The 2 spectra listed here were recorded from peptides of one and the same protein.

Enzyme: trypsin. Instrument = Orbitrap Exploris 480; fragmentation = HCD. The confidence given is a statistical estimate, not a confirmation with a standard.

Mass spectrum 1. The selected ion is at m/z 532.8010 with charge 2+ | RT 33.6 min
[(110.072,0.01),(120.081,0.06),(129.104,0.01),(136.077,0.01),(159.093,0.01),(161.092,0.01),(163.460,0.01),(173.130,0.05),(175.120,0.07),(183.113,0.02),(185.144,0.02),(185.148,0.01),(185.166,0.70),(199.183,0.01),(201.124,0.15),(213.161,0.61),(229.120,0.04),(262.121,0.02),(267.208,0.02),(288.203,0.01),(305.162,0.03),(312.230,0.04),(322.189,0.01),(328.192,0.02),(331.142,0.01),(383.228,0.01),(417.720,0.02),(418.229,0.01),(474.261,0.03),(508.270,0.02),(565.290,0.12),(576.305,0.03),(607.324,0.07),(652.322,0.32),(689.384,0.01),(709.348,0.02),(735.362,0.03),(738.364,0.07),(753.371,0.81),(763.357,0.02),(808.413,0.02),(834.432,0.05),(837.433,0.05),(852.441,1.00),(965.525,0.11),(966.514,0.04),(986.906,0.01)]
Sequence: VLVTSGWFR (very high)
Assignments: 120.081 (imm F), 159.093 (imm W), 173.130 (internal VT-CO), 175.120 (y1), 183.113 (internal VT-H2O), 185.166 (a2), 201.124 (internal VT), 213.161 (b2), 305.162 (y2-NH3), 312.230 (b3), 322.189 (y2), 331.142 (internal SGW), 417.720 (y7-H2O²⁺), 474.261 (y8-H2O²⁺), 508.270 (y3), 565.290 (y4), 652.322 (y5), 735.362 (y6-H2O), 753.371 (y6), 834.432 (y7-H2O), 852.441 (y7), 965.525 (y8)

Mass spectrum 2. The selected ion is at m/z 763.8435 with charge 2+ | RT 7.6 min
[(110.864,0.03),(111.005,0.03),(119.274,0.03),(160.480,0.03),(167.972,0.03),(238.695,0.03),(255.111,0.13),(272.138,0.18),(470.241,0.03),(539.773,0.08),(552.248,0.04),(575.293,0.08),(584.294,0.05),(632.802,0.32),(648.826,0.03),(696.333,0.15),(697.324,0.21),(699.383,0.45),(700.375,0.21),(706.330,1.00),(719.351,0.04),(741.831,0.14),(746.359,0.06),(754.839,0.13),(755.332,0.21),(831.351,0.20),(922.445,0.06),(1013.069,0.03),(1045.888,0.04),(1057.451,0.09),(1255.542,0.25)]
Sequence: DRPTPEPERADED (very high)
Assignments: 255.111 (b2-NH3), 272.138 (b2), 470.241 (b4), 539.773 (b9²⁺), 575.293 (b10²⁺), 632.802 (b11²⁺), 696.333 (b6), 697.324 (b12²⁺), 706.330 (y12²⁺), 754.839 (precursor-H2O²⁺), 755.332 (precursor-NH3²⁺), 831.351 (y7), 922.445 (b8), 1057.451 (y9), 1255.542 (y11)

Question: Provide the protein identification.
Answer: Uncharacterized protein (C3Y92_13665, A0A4V0YR14, Solidesulfovibrio carbinolicus).

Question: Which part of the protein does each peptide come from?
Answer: VLVTSGWFR (12-20), DRPTPEPERADED (82-94).

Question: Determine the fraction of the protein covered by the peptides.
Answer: The coverage comes to 22 of 94 residues, or 23%.